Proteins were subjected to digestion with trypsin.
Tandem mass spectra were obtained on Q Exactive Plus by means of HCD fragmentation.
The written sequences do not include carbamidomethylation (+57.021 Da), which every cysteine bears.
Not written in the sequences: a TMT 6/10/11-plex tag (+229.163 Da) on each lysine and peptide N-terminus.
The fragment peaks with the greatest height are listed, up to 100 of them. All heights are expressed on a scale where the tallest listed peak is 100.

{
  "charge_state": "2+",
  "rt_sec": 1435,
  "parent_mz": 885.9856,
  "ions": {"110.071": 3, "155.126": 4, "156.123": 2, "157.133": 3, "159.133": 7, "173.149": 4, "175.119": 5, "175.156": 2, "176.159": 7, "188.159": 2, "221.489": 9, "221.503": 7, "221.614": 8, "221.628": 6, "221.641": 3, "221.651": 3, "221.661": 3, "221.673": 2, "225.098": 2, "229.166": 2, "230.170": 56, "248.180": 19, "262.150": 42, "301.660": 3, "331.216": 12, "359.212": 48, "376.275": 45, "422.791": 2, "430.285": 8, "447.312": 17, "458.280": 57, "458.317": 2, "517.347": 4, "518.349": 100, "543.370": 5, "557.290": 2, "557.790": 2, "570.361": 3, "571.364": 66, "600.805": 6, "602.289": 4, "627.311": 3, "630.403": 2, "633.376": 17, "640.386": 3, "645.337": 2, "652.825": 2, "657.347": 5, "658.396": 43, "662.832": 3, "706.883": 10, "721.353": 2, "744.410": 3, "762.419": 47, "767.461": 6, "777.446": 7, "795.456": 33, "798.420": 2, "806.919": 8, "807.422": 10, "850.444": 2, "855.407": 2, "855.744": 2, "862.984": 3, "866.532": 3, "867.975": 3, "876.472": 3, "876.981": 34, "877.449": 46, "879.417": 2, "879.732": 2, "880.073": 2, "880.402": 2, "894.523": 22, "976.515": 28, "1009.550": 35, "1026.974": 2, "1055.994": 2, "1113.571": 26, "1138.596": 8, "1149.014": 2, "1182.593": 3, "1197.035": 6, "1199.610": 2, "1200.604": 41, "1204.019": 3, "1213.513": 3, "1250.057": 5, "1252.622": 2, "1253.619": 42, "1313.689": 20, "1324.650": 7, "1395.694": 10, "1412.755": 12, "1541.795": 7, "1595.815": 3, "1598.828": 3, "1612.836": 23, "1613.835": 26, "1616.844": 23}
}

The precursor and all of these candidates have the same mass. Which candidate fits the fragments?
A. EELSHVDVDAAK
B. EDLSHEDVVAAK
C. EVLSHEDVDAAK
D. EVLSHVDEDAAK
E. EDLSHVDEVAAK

Option D, EVLSHVDEDAAK. The b and y ions that match come to 13 for A, 11 for B, 24 for C, 28 for D and 11 for E.

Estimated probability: 0.99
Assignments: imm. H = 110.071, int SH = 225.098, intact tag = 230.170, a1 = 331.216, b1 = 359.212, y1 = 376.275, a2 = 430.285, y2 = 447.312, b2 = 458.280, y3 = 518.349, a3 = 543.370, y8 2+ = 557.290, y8 2+ M+1 = 557.790, b3 = 571.364, y9 2+ = 600.805, b9 2+ = 627.311, a4 = 630.403, y4 = 633.376, b4-H2O = 640.386, y10 2+ = 657.347, b4 = 658.396, b10 2+ = 662.832, y11 2+ = 706.883, y5-H2O = 744.410, y5 = 762.419, a5 = 767.461, b5-H2O = 777.446, b5 = 795.456, a6 = 866.532, precursor-H2O 2+ = 876.981, y6 = 877.449, b6 = 894.523, y7 = 976.515, b7 = 1009.550, y8 = 1113.571, b8 = 1138.596, y9-H2O = 1182.593, y9 = 1200.604, b9 = 1253.619, y10 = 1313.689, b10 = 1324.650, b11 = 1395.694, y11 = 1412.755